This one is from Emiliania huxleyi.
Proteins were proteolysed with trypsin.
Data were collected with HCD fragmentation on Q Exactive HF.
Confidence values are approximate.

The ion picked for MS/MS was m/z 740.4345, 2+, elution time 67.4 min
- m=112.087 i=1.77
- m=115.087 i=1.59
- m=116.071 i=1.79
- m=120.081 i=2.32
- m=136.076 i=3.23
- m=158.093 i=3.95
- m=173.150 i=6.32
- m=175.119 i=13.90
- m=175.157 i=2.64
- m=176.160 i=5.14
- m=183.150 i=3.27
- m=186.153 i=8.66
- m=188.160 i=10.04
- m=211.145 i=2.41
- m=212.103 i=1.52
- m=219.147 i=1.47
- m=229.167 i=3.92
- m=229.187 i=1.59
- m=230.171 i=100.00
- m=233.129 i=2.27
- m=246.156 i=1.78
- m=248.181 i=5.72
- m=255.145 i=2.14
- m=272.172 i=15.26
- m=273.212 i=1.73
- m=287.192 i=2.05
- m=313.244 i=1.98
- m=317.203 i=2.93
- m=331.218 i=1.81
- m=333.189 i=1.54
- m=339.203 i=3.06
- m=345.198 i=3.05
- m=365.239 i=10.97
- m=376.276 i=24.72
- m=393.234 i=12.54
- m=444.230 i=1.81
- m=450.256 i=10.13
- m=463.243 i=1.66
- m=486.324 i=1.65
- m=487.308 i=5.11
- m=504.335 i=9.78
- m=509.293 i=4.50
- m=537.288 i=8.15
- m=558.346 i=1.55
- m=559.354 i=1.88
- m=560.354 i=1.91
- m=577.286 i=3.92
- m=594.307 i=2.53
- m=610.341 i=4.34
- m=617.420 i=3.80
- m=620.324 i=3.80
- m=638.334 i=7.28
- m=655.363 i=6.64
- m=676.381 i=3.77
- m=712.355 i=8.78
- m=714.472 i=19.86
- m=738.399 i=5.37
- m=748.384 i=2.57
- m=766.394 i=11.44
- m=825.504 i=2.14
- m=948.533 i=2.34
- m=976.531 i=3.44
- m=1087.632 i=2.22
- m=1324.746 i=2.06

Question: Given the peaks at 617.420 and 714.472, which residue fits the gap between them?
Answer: The two peaks differ by 97.052; this matches proline (P), residue mass 97.053.

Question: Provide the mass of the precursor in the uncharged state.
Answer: The m/z less the proton mass (1.00728), all multiplied by 2, is 1478.854 Da.

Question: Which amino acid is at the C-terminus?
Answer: The residue is lysine (K).

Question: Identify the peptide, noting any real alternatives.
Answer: {"[TMT6plex]-YGSTQPLQK[TMT6plex]": "99%"}

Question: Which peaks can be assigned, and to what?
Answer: whole tag at 230.171, y1 at 376.276, y4 at 714.472, b1 at 393.234, b5 at 766.394, a1 at 365.239, b2 at 450.256, y2 at 504.335, b3 at 537.288, b4 at 638.334, a5 at 738.399, y2-NH3 at 487.308, a3 at 509.293, a4 at 610.341, y3 at 617.420, b4-H2O at 620.324, b7 at 976.531, imm(Y) at 136.076, int(QPL) at 339.203, b5-H2O at 748.384, a7 at 948.533, y8 at 1087.632, y5-NH3 at 825.504, y2-H2O at 486.324

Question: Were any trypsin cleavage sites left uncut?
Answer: Missed cleavages: none.